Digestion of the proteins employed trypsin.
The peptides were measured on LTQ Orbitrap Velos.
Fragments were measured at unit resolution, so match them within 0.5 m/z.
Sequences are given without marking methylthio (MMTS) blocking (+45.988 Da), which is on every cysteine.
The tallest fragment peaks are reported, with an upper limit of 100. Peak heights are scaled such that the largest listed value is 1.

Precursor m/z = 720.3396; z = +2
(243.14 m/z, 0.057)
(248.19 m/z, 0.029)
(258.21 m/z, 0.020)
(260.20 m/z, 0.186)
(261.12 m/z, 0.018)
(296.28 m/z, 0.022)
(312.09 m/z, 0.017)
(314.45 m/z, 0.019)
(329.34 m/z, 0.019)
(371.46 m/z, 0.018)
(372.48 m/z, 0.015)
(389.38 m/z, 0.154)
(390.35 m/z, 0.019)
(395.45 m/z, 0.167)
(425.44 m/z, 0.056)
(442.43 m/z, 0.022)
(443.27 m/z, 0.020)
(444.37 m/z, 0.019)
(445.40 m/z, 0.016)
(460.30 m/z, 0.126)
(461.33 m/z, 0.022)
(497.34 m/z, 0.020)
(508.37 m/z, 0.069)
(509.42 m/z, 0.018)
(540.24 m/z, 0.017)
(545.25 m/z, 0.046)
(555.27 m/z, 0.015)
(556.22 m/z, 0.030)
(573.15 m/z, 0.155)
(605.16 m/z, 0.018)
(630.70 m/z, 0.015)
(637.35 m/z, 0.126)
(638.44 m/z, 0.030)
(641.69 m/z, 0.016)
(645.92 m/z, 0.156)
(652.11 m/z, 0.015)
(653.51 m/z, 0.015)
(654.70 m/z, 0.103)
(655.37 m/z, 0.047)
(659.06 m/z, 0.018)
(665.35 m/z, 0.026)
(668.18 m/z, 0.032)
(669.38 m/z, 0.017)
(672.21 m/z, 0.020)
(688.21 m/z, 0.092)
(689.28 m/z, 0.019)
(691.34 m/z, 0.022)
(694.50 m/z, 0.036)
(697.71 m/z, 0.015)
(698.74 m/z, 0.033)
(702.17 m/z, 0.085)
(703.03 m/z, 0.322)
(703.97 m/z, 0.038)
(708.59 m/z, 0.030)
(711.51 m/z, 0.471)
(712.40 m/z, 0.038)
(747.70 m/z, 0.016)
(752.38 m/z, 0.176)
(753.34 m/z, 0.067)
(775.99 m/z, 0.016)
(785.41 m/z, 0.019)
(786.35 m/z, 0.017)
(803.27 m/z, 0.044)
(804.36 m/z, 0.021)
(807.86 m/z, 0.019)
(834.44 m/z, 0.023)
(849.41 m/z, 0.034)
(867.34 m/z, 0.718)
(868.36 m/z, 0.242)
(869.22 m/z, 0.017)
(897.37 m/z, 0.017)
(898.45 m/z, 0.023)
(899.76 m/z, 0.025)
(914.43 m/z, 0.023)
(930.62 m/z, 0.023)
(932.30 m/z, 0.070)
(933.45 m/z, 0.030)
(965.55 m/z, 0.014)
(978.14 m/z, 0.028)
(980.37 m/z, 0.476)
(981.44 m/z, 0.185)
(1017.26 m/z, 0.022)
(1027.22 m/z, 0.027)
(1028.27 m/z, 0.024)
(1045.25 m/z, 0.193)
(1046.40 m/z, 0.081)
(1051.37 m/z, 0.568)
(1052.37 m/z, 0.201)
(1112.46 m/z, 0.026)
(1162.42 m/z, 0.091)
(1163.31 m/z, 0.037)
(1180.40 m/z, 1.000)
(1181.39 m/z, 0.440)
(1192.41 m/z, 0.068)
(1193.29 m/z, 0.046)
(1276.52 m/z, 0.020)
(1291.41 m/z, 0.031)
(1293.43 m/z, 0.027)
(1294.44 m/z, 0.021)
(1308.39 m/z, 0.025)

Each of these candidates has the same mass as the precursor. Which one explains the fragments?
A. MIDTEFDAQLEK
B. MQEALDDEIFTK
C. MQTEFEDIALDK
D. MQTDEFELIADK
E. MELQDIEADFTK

B - MQEALDDEIFTK.

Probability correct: 0.99
Peak annotations:
m/z 243.14: b2-NH3+
m/z 248.19: y2+
m/z 260.20: b2+
m/z 389.38: b3+
m/z 390.35: b3+ isotope
m/z 395.45: y3+
m/z 460.30: b4+
m/z 461.33: b4+ isotope
m/z 508.37: y4+
m/z 509.42: y4+ isotope
m/z 545.25: a5+
m/z 556.22: b5-NH3+
m/z 573.15: b5+
m/z 637.35: y5+
m/z 638.44: y5+ isotope
m/z 645.92: y11-H2O++
m/z 654.70: y11++
m/z 688.21: b6+
m/z 689.28: b6+ isotope
m/z 711.51: parent-H2O++
m/z 752.38: y6+
m/z 753.34: y6+ isotope
m/z 803.27: b7+
m/z 804.36: b7+ isotope
m/z 849.41: y7-H2O+
m/z 867.34: y7+
m/z 868.36: y7+ isotope
m/z 914.43: b8-H2O+
m/z 932.30: b8+
m/z 933.45: b8+ isotope
m/z 980.37: y8+
m/z 981.44: y8+ isotope
m/z 1045.25: b9+
m/z 1046.40: b9+ isotope
m/z 1051.37: y9+
m/z 1052.37: y9+ isotope
m/z 1162.42: y10-H2O+
m/z 1163.31: y10-H2O+ isotope
m/z 1180.40: y10+
m/z 1181.39: y10+ isotope
m/z 1192.41: b10+
m/z 1193.29: b10+ isotope
m/z 1293.43: b11+
m/z 1294.44: b11+ isotope